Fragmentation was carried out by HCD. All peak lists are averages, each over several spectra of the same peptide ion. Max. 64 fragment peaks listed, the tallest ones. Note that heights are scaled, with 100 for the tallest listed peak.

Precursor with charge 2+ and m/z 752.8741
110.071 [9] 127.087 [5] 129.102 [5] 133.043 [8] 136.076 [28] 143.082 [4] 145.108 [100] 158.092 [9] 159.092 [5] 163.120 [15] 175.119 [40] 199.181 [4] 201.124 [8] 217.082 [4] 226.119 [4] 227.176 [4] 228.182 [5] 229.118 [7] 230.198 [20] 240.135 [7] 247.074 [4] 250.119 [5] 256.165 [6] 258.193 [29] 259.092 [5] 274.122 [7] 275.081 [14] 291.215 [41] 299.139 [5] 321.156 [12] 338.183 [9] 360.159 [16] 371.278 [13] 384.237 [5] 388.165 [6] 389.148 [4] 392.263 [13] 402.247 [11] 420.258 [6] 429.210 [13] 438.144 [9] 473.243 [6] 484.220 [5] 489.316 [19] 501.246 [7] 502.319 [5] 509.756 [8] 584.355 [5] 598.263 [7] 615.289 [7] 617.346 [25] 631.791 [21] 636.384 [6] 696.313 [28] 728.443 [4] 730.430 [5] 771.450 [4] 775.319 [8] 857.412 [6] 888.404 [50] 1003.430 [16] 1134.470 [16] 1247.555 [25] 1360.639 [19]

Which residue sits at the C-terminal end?
That is arginine (R).

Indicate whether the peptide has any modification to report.
Yes, the peptide carries an iTRAQ 4-plex tag on the N-terminus and carbamidomethylation on C6.

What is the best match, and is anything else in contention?
(itraq4)-ILMDLC(cam)NYYR
How sure: 0.99
Alternative assignments: none found

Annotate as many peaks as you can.
133.043 imm. C(cam) | 136.076 imm. Y | 145.108 cleaved tag | 158.092 y1-NH3 | 175.119 y1 | 201.124 internal-DL-CO | 229.118 internal-DL | 230.198 a1 | 247.074 internal-MD | 258.193 b1 | 274.122 internal-LC(cam) | 275.081 internal-C(cam)N | 321.156 y2-NH3 | 338.183 y2 | 360.159 internal-LMD | 371.278 b2 | 388.165 y5++ | 389.148 internal-DLC(cam) | 438.144 internal-C(cam)NY | 473.243 internal-LMDL | 484.220 y3-NH3 | 501.246 y3 | 502.319 b3 | 598.263 y4-NH3 | 615.289 y4 | 617.346 b4 | 730.430 b5 | 775.319 y5 | 888.404 y6 | 1003.430 y7 | 1134.470 y8 | 1247.555 y9

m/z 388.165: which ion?
m/z 388.165 corresponds to y5++, i.e. the last 5 residues (CNYYR), charge 2+.

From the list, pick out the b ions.
b1, b2, b3, b4 and b5.